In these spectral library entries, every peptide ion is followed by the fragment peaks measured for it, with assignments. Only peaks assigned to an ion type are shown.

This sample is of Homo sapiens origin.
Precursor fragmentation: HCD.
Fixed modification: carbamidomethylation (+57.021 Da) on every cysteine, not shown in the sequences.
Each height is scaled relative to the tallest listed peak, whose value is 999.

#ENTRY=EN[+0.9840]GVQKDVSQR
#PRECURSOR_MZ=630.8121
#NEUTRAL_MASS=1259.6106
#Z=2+
m/z (Th),abundance,annotation
101.071,74,immonium Q
102.054,75,a(1)
175.119,98,y(1)
187.107,28,int VS
228.135,51,int VQ
245.077,20,b(2)
257.161,35,int QK
272.124,28,int N[+0.9840]GV
284.088,90,b(3)-H2O
302.098,143,b(3)
366.705,26,y(6) 2+
373.172,110,a(4)
383.161,57,b(4)-H2O
390.210,134,y(3)
401.168,59,b(4)
421.732,60,y(7)-H2O 2+
422.220,106,y(7)-NH3 2+
430.732,94,y(7) 2+
480.266,108,y(8) 2+
489.276,166,y(4)
508.777,548,y(9) 2+
529.221,26,b(5)
566.290,473,y(10) 2+
604.304,382,y(5)
621.806,999,precursor-H2O 2+
732.400,373,y(6)
860.458,396,y(7)
END
How sure: 99%

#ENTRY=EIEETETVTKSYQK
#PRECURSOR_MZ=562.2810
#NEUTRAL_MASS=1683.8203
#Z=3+
m/z (Th),abundance,annotation
101.070,89,immonium Q
102.055,537,a(1)
129.102,424,y(1)-H2O
136.075,153,immonium Y
147.112,236,y(1)
203.102,173,int ET-CO
213.087,158,int ET-H2O
215.139,999,a(2)
225.124,229,b(2)-H2O
231.098,443,int ET
241.081,187,int EE-H2O
243.133,203,b(2)
258.145,96,y(2)-NH3
259.092,294,int EE
275.172,93,y(2)
342.131,94,int EET-H2O
360.141,96,int EET
477.766,207,y(8) 2+
525.269,76,y(4)
533.285,112,y(9)-H2O 2+
542.293,168,y(9) 2+
592.810,389,y(10) 2+
648.324,252,y(11)-H2O 2+
657.333,297,y(11) 2+
712.850,405,y(12)-H2O 2+
721.855,471,y(12) 2+
754.410,295,y(6)
853.476,225,y(7)
954.529,348,y(8)
END
How sure: 99%